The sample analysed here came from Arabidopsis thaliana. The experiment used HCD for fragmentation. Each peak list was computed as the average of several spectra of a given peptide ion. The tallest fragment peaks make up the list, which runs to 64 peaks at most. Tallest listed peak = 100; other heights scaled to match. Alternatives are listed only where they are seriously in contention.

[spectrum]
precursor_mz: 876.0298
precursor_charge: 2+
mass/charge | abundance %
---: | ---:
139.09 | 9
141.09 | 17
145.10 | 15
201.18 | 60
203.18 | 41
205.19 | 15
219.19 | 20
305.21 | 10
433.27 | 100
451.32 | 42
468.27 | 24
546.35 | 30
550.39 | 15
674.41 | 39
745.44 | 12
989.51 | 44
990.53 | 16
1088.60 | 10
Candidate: (itraq8)-QLQAEDVIVK(itraq8)
ID confidence: confident, 99%
Formula: C64[13C]14H135N19[15N]2O23
Matched intensity: 59%
Bonds covered: 7 of 9
Protein: Small ribosomal subunit protein bS1c (RPS1, Q93VC7)
Position in protein: 182-191
Peak labels: 305.21 intact tag, 433.27 b1, 451.32 y1, 546.35 b2, 550.39 y2, 674.41 b3, 745.44 b4, 989.51 b6, 990.53 b6 M+1